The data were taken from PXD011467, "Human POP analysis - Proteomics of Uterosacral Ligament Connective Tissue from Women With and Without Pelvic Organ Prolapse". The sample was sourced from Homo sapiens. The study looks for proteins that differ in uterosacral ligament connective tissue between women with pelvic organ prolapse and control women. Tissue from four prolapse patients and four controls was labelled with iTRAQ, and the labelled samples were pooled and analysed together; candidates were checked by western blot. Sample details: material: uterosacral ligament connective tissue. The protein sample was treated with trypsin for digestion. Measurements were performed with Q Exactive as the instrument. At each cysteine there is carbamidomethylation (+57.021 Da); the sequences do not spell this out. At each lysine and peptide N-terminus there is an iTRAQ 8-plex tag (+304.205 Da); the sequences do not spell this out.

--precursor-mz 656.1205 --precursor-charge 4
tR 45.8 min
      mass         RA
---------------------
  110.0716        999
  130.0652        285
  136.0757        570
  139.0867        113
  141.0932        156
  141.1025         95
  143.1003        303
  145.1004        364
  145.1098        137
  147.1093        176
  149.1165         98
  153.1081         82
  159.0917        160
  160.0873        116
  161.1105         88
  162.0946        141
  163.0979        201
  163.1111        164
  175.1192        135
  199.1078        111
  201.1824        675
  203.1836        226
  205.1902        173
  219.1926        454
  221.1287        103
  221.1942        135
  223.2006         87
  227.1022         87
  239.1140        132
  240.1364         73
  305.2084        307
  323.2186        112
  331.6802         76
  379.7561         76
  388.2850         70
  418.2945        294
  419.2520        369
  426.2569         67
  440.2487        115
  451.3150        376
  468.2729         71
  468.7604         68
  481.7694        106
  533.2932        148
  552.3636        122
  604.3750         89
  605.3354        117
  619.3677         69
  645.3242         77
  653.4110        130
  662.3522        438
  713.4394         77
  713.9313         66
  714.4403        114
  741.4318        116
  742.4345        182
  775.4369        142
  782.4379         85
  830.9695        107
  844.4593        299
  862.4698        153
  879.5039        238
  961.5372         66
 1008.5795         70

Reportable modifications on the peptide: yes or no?
None.

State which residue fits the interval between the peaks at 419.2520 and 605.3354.
That is a gap of 186.0834, so it matches tryptophan (W) (residue mass 186.0793).

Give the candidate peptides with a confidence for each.
NWGLSVYADKPETTK
Match confidence: 99%

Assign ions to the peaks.
y1 451.3150
y2 552.3636
y3 653.4110
y5 879.5039
y9 2+ 830.9695
b1 419.2520
b2 605.3354
b3 662.3522
b4 775.4369
b5 862.4698
b6 961.5372
b3-NH3 645.3242
b5-H2O 844.4593
internal ADK 619.3677
Imm-Y 136.0757
Imm-W 159.0917

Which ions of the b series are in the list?
b1, b2, b3, b4, b5 and b6.

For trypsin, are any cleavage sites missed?
No, none.

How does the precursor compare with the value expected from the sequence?
We calculate m/z 656.1230, so the error is -3.8 ppm.